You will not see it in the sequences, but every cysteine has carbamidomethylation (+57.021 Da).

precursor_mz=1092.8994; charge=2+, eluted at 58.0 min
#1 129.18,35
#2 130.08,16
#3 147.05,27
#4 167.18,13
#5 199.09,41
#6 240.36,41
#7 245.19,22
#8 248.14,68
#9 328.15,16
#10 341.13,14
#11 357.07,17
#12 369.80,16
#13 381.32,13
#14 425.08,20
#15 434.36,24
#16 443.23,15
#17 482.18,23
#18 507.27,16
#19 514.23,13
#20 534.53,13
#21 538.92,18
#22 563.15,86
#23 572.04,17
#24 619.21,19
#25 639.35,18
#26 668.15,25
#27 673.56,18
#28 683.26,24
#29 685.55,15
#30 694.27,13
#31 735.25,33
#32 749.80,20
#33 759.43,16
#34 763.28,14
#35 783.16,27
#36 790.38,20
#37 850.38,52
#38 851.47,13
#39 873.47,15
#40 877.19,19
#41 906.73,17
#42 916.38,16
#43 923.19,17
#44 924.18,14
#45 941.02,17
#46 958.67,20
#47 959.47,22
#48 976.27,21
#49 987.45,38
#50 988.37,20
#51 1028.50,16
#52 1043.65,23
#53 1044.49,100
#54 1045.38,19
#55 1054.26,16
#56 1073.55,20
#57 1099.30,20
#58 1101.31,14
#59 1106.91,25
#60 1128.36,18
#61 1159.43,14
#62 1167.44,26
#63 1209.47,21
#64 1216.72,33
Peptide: LGS[Phospho]EEDEEGDGHDGDEGETK [high, 99%]
Modifications: phosphorylation on S3 | Formula: C81H122N23O46P | Monoisotopic mass: 2183.7652 Da | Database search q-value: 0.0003 | Taxon: Saccharomyces cerevisiae | Measured neutral mass: 2183.784 Da | Order not fixed by the main ion series: L1-E7, G14-D15, G17-E18
Identified fragments: y(1)-H2O+ = 129.18; y(1)+ = 147.05; b(3)-H3PO4+ = 240.36; y(2)+ = 248.14; y(4)+ = 434.36; y(5)+ = 563.15; y(13)++ = 673.56; a(6)+ = 683.26; y(7)+ = 735.25; y(8)+ = 850.38; y(8)+ 13C = 851.47; y(9)+ = 987.45; y(9)+ 13C = 988.37; y(10)+ = 1044.49; y(10)+ 13C = 1045.38; y(11)+ = 1159.43; y(12)+ = 1216.72

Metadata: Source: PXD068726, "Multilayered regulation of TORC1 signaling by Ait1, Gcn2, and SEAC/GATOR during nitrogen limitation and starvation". Taxon: Saccharomyces cerevisiae. The protease here was trypsin. Data were collected on Orbitrap Fusion Lumos. Fragment masses are of low resolution, good to about 0.5 m/z.